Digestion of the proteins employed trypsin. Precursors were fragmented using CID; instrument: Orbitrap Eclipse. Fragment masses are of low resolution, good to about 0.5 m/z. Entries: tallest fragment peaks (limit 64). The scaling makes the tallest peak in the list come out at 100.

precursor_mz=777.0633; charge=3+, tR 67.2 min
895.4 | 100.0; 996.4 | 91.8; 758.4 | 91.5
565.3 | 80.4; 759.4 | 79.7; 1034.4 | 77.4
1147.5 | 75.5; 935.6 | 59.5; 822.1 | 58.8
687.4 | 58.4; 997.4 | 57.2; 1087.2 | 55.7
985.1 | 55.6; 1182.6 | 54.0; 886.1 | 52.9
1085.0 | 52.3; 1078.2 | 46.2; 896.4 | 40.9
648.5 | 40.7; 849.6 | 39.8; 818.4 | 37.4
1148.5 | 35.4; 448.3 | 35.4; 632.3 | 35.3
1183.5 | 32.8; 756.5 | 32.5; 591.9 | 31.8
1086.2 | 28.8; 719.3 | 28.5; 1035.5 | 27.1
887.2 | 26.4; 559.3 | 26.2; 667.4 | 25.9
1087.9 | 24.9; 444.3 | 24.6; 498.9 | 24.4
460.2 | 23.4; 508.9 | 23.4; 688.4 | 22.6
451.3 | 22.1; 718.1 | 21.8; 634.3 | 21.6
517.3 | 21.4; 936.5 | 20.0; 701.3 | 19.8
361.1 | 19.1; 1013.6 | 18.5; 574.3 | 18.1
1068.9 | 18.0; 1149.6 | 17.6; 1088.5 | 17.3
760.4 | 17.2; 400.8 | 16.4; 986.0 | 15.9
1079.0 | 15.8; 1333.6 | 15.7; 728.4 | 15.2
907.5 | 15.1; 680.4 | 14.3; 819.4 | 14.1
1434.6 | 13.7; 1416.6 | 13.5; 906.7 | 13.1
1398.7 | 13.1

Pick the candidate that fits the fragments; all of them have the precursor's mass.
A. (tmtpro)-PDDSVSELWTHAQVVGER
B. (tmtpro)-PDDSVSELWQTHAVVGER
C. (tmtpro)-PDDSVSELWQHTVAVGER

Option: A; peptide: (tmtpro)-PDDSVSELWTHAQVVGER. A count of matched b and y ions gives 29 for A, 23 for B and 21 for C.

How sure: very strong, 99%
Assignments: 361.1 = y3 | 448.3 = y8^2 | 460.2 = y4 | 498.9 = y9^2 | 517.3 = b2 | 559.3 = y5 | 574.3 = b8^2 | 591.9 = y10^2 | 632.3 = b3 | 648.5 = y11^2 | 667.4 = b9^2 | 687.4 = y6 | 688.4 = y6+i | 701.3 = b4-18 | 718.1 = b10^2 | 719.3 = b4 | 756.5 = y13^2 | 758.4 = y7 | 818.4 = b5 | 819.4 = b5+i | 822.1 = b12^2 | 849.6 = y15^2 | 886.1 = b13^2 | 895.4 = y8 | 896.4 = y8+i | 906.7 = y16^2 | 935.6 = b14^2 | 985.1 = b15^2 | 996.4 = y9 | 997.4 = y9+i | 1013.6 = b16^2 | 1034.4 = b7 | 1035.5 = b7+i | 1078.2 = b17^2 | 1147.5 = b8 | 1148.5 = b8+i | 1182.6 = y10 | 1183.5 = y10+i | 1333.6 = b9 | 1416.6 = b10-18 | 1434.6 = b10